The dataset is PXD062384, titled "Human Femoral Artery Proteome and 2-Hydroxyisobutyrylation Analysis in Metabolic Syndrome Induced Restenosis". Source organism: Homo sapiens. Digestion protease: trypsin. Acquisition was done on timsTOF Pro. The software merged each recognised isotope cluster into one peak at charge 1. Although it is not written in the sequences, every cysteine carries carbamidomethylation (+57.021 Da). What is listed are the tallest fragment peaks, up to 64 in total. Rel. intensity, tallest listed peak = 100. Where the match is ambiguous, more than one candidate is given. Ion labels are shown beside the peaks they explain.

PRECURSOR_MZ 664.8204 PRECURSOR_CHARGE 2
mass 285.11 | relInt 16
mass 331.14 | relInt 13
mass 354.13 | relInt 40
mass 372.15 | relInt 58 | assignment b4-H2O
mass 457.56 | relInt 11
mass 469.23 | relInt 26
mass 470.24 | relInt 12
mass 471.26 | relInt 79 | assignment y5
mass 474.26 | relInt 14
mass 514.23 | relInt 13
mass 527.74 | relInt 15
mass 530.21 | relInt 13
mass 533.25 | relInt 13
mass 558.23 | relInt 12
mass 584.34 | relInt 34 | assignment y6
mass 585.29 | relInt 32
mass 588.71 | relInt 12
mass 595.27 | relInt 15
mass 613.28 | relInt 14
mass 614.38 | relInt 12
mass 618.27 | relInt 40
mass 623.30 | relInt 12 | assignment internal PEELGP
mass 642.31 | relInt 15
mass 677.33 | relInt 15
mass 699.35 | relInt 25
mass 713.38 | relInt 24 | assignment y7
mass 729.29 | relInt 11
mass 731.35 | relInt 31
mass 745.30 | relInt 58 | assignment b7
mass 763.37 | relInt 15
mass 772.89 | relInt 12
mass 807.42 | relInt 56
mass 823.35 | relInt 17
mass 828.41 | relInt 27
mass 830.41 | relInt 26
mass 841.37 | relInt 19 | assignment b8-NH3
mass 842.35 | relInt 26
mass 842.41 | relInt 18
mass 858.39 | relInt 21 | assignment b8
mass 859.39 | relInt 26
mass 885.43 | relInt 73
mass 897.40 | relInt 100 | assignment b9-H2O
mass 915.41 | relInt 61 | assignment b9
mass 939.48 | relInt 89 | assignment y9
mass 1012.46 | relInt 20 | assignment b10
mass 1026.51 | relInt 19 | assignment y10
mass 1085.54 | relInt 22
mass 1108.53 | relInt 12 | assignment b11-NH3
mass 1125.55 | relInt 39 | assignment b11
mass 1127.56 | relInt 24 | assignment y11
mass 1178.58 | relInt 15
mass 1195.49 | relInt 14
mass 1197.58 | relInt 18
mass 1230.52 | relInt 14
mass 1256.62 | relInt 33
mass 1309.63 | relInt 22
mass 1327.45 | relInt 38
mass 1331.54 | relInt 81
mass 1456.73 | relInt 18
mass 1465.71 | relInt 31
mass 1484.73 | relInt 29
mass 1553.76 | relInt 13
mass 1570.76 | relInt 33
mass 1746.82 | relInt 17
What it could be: {"SNTSPEELGPLAN": 0.99}
Mods: none | Calculated monoisotopic mass: 1327.6256 Da | Error: +0.5 ppm | Matched intensity: 38% | From protein: Talin-1 (TLN1, Q9Y490) | Position in protein: 1875-1887 | Taxon: Homo sapiens | Specificity: one end was not made by the enzyme | Order not fixed by the main ion series: S1-N2, P5-E6, A12-N13